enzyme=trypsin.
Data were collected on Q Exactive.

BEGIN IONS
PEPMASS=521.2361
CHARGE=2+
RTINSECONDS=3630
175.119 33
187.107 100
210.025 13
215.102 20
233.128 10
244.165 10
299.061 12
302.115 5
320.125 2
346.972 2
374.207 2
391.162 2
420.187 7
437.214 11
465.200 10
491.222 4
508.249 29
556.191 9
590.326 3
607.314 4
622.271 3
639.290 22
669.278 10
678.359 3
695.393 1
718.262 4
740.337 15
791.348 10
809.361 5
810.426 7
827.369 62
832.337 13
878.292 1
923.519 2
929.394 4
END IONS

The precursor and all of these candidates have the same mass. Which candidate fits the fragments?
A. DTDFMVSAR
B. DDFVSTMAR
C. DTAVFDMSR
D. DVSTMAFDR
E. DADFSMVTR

The answer is DVSTMAFDR, option D. Ion matches (b and y): 1 for A, 1 for B, 1 for C, 7 for D and 1 for E.

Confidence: 99%
Explained peaks: 175.119 y1, 437.214 y3, 508.249 y4, 639.290 y5, 740.337 y6, 827.369 y7, 215.102 b2, 420.187 y3-NH3, 491.222 y4-NH3, 809.361 y7-H2O, 187.107 a2, 302.115 STM-H2O internal, 320.125 STM internal, 391.162 STMA internal